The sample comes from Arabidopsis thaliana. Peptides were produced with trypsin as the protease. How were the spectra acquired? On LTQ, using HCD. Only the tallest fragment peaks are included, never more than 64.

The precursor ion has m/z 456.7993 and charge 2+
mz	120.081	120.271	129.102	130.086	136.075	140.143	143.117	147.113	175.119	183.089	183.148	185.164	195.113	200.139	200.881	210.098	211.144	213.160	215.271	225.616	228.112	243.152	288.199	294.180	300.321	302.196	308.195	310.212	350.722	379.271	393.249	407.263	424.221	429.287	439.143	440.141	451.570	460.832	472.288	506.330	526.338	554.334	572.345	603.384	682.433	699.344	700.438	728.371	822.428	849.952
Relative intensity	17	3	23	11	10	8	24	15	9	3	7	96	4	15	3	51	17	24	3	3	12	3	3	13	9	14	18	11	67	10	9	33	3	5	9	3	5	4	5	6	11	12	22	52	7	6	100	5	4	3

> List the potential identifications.
VLPPLVFK
Estimated confidence: near certain, 99%

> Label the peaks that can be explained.
147.113  y(1)
294.180  y(2)
393.249  y(3)
506.330  y(4)
603.384  y(5)
302.196  y(5)++
700.438  y(6)
350.722  y(6)++
213.160  b(2)
310.212  b(3)
407.263  b(4)
129.102  y(1)-H2O
130.086  y(1)-NH3
185.164  a(2)
379.271  a(4)
183.148  int LP-CO
195.113  int PP
211.144  int LP
308.195  int LPP
554.334  int PPLVF
120.081  imm F